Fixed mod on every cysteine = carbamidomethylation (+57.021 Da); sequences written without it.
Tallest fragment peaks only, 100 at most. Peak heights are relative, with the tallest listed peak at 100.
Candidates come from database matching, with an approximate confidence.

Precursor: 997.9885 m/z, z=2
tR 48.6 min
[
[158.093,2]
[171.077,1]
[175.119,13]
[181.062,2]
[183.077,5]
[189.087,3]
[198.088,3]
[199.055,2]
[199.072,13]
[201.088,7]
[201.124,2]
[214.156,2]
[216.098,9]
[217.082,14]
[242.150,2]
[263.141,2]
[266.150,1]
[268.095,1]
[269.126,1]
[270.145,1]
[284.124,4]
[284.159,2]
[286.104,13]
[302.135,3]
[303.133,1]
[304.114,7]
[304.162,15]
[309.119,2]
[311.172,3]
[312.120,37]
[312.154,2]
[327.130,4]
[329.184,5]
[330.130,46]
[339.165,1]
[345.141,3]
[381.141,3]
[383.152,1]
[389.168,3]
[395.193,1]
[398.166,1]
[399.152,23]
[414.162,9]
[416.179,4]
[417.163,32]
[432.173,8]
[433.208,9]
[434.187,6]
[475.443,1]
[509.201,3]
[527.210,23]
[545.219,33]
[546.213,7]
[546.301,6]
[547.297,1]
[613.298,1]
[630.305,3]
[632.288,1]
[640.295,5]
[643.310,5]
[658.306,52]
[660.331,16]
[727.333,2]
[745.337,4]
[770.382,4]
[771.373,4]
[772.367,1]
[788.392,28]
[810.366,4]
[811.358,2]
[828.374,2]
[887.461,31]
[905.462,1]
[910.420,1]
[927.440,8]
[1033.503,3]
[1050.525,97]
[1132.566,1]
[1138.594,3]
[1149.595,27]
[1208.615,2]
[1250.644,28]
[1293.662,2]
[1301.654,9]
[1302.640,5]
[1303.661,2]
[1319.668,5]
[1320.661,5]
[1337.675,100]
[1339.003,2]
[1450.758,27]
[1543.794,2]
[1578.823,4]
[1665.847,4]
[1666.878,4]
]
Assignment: (+42.01)-ASESQISTVYVQNLEER
Certainty: 0.99
Runners-up: none
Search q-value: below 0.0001
From protein: RRM domain-containing protein (FUG_LOCUS72768, A0A2H3GEQ5)
Observed mass: 1993.962 Da
Peak annotations:
1337.675 → y11
1050.525 → y8
658.306 → b6
330.130 → b3
312.120 → b3-H2O
545.219 → b5
417.163 → b4
887.461 → y7
1250.644 → y10
788.392 → y6
1149.595 → y9
1450.758 → y12
399.152 → b4-H2O
527.210 → b5-H2O
660.331 → y5
304.162 → y2
217.082 → SE internal
199.072 → SE-H2O internal
175.119 → y1
286.104 → SES-H2O internal
433.208 → y3
216.098 → SQ internal
432.173 → SESQ internal
927.440 → b9-H2O
304.114 → SES internal
201.088 → b2
1320.661 → y11-H2O isotope
183.077 → b2-H2O
329.184 → SQI internal
1319.668 → y11-H2O
643.310 → y5-NH3
640.295 → b6-H2O
745.337 → b7
770.382 → y6-H2O
416.179 → y3-NH3
327.130 → ESQ-H2O internal
1665.847 → y14
1578.823 → y13
1033.503 → y8-NH3
302.135 → a3
389.168 → a4
198.088 → SQ-H2O internal
345.141 → ESQ internal
311.172 → SQI-H2O internal
189.087 → ST internal
727.333 → b7-H2O
828.374 → b8-H2O
214.156 → QI-CO internal
158.093 → y1-NH3
263.141 → VY internal
242.150 → QI internal
201.124 → IS internal
1132.566 → y9-NH3
171.077 → ST-H2O internal

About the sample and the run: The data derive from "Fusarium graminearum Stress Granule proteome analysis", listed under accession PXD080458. The analysed material came from Fusarium graminearum. The study characterises heat shock-induced stress granule-like structures in the wheat pathogen Fusarium graminearum, using purification followed by RNA-seq and proteomics. Proteins in the stress granule-enriched fraction were compared with whole-cell lysate under heat shock to find putative stress granule components, such as the mRNA export factor FgYra1. Conditions of this sample: extract: stress granule-enriched fraction. The protein sample was treated with trypsin for digestion. Instrument = Q Exactive.